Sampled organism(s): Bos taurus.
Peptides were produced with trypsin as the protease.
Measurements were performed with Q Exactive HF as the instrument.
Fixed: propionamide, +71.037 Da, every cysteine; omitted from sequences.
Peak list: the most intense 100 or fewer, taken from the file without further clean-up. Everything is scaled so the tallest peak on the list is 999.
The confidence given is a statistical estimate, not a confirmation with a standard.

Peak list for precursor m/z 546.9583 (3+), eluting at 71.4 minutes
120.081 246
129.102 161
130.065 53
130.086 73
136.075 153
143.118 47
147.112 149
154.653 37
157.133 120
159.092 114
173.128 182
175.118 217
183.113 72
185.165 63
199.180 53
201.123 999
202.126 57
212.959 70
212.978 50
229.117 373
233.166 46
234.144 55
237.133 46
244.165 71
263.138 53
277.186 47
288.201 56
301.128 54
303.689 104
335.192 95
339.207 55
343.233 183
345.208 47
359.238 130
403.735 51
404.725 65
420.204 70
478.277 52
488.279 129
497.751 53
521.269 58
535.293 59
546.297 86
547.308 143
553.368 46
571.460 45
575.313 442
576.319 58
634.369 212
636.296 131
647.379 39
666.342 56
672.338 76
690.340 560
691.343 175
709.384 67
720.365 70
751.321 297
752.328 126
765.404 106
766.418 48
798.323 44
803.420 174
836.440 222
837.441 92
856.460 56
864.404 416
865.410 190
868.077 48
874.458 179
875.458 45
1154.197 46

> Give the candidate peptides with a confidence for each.
GVLHQVMALDSEALR (99%)

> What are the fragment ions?
129.102	a2
175.118	y1
288.201	y2
359.238	y3
478.277	int(VLHQ)
488.279	y4
535.293	b5
575.313	y5
576.319	y5 isotope
634.369	b6
690.340	y6
691.343	y6 isotope
765.404	b7
803.420	y7
836.440	b8
837.441	b8 isotope
874.458	y8
875.458	y8 isotope